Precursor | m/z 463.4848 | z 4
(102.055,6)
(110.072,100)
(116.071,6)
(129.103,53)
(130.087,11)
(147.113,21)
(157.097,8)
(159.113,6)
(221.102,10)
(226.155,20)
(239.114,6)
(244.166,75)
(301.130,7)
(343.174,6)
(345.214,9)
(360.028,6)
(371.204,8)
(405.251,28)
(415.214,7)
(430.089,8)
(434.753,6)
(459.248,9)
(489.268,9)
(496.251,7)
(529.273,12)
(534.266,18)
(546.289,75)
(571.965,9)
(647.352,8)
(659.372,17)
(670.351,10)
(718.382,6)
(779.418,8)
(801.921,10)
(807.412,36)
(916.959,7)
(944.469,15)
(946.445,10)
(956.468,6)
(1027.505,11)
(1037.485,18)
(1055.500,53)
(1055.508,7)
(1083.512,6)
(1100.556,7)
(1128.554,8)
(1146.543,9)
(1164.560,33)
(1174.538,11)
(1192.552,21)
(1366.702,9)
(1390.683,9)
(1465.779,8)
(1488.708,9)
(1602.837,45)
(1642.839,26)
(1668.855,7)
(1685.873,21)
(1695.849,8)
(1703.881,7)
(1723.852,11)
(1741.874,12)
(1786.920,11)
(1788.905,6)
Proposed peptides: {"M[Oxidation]THVLRGEDHISNTPK": "99%"}
Chemical formula: C77H127N25O26S
Theoretical neutral mass: 1849.9105 Da
Precursor mass error: -0.2 ppm
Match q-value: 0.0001
Species: Bacillus subtilis
Residues the ladder does not order: L5-D9, S12-N13
Labelled peaks: 110.072 H immonium | 546.289 y5 | 244.166 y2 | 1055.500 b9 | 129.103 y1-H2O | 1602.837 y14 | 1164.560 a10 | 1685.873 y15-H2O | 147.113 y1 | 1192.552 b10 | 226.155 y2-H2O | 1037.485 b9-H2O | 659.372 y6 | 130.087 y1-NH3 | 1174.538 b10-H2O | 1027.505 a9 | 801.921 y14++ | 221.102 int. TH-H2O | 345.214 y3 | 1488.708 b13-H2O | 1366.702 y12 | 489.268 y13+++ | 1465.779 y13 | 1128.554 b10-CH4SO | 1703.881 y15 | 102.055 E immonium | 239.114 int. TH | 343.174 int. RGE

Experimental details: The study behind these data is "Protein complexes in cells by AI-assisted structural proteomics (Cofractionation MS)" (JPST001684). The specimen is from Bacillus subtilis subsp. subtilis str. 168. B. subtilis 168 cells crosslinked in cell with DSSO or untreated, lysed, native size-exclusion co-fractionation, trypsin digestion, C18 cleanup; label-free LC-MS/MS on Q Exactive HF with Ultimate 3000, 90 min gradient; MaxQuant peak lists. Recorded for this sample: strain: 168. Protein cleavage by trypsin.